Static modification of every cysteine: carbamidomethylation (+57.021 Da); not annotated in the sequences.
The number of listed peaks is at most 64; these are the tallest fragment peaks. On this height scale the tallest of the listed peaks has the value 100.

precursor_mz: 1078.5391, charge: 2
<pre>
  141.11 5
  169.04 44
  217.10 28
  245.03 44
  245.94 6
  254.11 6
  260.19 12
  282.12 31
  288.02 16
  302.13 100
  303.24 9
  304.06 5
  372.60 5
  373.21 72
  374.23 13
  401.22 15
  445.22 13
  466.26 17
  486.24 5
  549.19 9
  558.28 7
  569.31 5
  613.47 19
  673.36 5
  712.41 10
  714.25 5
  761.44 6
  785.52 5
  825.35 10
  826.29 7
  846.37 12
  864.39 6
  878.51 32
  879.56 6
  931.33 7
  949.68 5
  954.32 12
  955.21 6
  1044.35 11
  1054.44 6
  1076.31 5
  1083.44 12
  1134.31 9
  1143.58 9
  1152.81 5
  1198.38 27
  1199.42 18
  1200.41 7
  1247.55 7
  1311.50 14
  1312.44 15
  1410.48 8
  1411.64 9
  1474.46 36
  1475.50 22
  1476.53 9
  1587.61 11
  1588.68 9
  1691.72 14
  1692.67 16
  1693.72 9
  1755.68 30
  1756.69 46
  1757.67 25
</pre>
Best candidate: IMGVPAIYIDEELVM(+15.99)GFDK
Match confidence: 0.99
Mods: oxidation on M15 | Elemental formula: C98H154N20O30S2 | Calculated mass: 2155.0581 Da | Precursor error: +2.6 ppm | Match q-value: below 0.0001 | Source protein: Glutaredoxin (HMPREF0389_00455, D6GS98) | Residues: 49-67 | Species: Filifactor alocis | Measured neutral mass: 2155.064 Da
Ions assigned:
* 302.13 = b3
* 373.21 = a4
* 245.03 = b2
* 1474.46 = y12
* 878.51 = y15^2
* 1755.68 = y15
* 217.10 = a2
* 1198.38 = y10
* 1475.50 = y12+i
* 613.47 = y5
* 1199.42 = y10+i
* 466.26 = y4
* 401.22 = b4
* 1311.50 = y11
* 954.32 = y8
* 1083.44 = y9
* 1587.61 = y13
* 825.35 = y7
* 712.41 = y6
* 1588.68 = y13+i
* 826.29 = y7+i
* 955.21 = y8+i
* 569.31 = b6
* 785.52 = y13-18^2

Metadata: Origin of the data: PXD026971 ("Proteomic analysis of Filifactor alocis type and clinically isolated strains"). Derived from Filifactor alocis. Conditions of this sample: material: cells; medium: fastidious anaerobe agar; time: 3 days; extract: tryptic digest (PreOmics iST). The proteins had been digested by trypsin. Recorded with HCD fragmentation (instrument: Orbitrap Fusion). Low-resolution MS/MS; allow 0.5 m/z on fragment masses.